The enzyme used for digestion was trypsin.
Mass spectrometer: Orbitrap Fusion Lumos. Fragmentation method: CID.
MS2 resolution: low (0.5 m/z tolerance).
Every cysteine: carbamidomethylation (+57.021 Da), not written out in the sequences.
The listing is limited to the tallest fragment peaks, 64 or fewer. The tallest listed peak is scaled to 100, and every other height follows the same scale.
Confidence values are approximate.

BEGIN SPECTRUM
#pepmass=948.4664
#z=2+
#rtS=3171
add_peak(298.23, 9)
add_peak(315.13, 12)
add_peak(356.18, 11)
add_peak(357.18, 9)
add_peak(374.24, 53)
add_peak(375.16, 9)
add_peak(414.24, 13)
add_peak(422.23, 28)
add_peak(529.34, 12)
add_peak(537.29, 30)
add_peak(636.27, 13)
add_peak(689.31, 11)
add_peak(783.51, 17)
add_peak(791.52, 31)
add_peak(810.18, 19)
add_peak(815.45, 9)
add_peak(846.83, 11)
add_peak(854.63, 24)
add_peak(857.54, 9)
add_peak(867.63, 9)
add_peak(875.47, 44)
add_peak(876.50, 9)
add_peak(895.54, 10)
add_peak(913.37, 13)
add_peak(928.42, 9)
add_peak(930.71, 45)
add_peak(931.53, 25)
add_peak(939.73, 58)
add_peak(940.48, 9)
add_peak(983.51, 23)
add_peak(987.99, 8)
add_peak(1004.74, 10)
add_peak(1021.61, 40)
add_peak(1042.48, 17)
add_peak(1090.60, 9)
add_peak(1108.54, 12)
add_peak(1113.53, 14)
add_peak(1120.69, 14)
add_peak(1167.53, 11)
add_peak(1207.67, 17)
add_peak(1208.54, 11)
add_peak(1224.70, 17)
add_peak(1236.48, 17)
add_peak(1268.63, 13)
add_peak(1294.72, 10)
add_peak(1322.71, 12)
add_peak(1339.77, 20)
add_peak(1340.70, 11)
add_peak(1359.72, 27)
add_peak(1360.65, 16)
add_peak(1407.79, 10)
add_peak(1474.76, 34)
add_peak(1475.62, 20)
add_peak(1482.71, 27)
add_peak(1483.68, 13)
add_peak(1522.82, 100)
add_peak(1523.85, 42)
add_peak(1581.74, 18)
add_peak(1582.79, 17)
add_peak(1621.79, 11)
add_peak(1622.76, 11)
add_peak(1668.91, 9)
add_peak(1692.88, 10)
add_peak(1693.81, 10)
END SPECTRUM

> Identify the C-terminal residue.
R (arginine).

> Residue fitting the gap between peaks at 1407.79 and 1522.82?
Gap: 115.03 | Match: aspartate (D) | Residue mass: 115.03

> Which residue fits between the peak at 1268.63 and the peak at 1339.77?
The match is alanine (A): gap 71.14, residue mass 71.04.

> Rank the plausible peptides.
1) ARESIATYESWLDQAR (99%)

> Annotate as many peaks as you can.
374.24 y3 | 375.16 y3 13C | 529.34 a5 | 857.54 y7-18 | 875.47 y7 | 876.50 y7 13C | 939.73 parent-18^2 | 1021.61 b9 | 1090.60 b10-18 | 1108.54 b10 | 1167.53 y9 | 1268.63 y10 | 1294.72 b11 | 1322.71 y11-17 | 1339.77 y11 | 1340.70 y11 13C | 1407.79 b12 | 1522.82 b13 | 1523.85 b13 13C | 1668.91 y14

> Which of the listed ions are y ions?
y3, y7, y9, y10, y11 and y14.

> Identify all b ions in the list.
b9, b10, b11, b12 and b13.

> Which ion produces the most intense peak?
The m/z 1522.82 peak is b13, meaning the first 13 residues (ARESIATYESWLD), charge 1+.